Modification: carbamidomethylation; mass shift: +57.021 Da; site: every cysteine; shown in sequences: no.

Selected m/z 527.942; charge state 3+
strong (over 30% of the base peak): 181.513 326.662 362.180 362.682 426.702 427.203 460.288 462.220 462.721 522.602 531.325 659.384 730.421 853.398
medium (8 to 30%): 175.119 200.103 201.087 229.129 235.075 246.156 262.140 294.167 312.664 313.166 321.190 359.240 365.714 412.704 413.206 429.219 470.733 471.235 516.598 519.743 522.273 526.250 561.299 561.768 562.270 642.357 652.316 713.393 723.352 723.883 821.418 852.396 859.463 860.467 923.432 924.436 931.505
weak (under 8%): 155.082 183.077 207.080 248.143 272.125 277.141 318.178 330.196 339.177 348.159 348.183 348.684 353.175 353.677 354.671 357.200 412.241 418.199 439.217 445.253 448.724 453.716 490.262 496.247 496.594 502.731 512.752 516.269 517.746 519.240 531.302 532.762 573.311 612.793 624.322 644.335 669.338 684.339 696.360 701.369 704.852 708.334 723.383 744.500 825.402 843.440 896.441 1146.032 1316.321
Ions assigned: 175.119: y1+ +R | 246.156: y2+ +A | 359.240: y3+ +L | 460.288: y4+ +T | 531.325: y5+ +A | 659.384: y6+ +Q | 330.196: y6++ | 730.421: y7+ +A | 365.714: y7++ | 859.463: y8+ +E | 294.167: b2+ +HR | 262.140: b4++ +TQ | 652.316: b5+ +E | 326.662: b5++ | 723.352: b6+ +A | 362.180: b6++ | 852.396: b7+ +E | 426.702: b7++ | 923.432: b8+ +A | 462.220: b8++ | 526.250: b9++ +Q | 561.768: b10++ +A | 229.129: y2-NH3+ | 642.357: y6-NH3+ | 321.190: y6-H2O++ | 713.393: y7-NH3+ | 357.200: y7-NH3++ | 277.141: b2-NH3+ | 353.175: b6-H2O++ | 624.322: a5+ | 183.077: int(EA-H2O) | 200.103: int(AQ) | 201.087: int(EA) | 272.125: int(AEA)
Possible peptides:
* HRTQEAEAQATLAR [99%]
Mods: none
Elemental formula: C64H108N24O23
Explained intensity: 50%
Backbone bonds with an ion: 11 of 13
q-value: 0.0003
Species: Chlamydomonas reinhardtii
Precursor neutral mass: 1580.804 Da
Order not fixed by the main ion series: H1-R2, T3-Q4

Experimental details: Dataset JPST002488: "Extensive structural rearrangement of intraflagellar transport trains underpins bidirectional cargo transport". Sample species: Chlamydomonas reinhardtii. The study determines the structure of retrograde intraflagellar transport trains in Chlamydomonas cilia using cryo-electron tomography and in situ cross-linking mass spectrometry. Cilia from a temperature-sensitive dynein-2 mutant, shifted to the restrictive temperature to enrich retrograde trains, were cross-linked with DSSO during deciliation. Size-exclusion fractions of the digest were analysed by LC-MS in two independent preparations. Sample details: strain: CC-4422 (dhc1b-3, mt+); genotype: dhc1b-3 temperature-sensitive dynein-2 heavy chain mutant; material: cilia; treatment: 34 °C for 10 hours, in situ DSSO cross-linking; medium: Tris-acetate-phosphate (TAP); extract: DSSO cross-linked peptides, size exclusion chromatography fraction; fraction: SEC B12. For digestion, trypsin was used. MS instrument: Orbitrap Eclipse.